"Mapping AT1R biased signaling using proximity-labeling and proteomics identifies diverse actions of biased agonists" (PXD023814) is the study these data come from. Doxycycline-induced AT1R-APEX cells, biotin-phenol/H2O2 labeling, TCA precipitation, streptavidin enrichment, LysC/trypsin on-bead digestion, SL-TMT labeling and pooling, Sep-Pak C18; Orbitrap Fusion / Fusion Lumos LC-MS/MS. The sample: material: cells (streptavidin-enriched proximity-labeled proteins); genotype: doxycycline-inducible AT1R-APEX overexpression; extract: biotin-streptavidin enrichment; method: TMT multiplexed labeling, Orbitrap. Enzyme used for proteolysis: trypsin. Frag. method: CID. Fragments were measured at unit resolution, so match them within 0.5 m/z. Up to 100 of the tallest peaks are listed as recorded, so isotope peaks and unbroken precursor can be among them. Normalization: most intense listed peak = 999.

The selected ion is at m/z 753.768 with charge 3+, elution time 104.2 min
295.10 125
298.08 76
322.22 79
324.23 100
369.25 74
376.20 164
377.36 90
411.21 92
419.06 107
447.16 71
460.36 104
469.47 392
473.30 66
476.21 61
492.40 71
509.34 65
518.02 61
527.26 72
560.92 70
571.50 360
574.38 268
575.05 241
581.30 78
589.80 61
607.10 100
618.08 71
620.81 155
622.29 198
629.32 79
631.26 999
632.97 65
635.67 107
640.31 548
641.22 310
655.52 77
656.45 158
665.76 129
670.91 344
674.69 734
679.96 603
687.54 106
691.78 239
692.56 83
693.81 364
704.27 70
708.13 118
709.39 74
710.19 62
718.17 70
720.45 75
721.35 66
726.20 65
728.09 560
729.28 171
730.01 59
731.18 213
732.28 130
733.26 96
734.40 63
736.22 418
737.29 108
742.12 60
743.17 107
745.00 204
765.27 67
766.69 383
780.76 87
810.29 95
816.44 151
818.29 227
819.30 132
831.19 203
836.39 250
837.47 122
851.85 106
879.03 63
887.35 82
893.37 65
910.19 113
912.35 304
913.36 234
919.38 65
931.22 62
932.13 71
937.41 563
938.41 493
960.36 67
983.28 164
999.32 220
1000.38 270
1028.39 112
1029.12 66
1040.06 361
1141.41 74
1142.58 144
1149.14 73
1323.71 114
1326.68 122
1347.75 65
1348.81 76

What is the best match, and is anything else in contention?
1. (tmt)-TPVLPVTPILSPSFSAQLY - 99%

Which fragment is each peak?
  295.10 y2
  476.21 y4-H2O
  527.26 b3
  574.38 b9^2
  581.30 y5
  631.26 b10^2
  640.31 b4
  674.69 b11^2
  709.39 a5
  728.09 y6
  729.28 y6 13C
  766.69 b13^2
  836.39 b6
  837.47 b6 13C
  912.35 y8
  937.41 b7
  983.28 b17^2
  999.32 y9
  1040.06 b18^2
  1347.75 b11

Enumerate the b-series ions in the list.
b3, b4, b6, b7, b9, b10, b11, b13, b17 and b18.

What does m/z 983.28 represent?
Ion: b17^2. m/z: 983.28. Corresponds to the first 17 residues (TPVLPVTPILSPSFSAQ), charge 2+.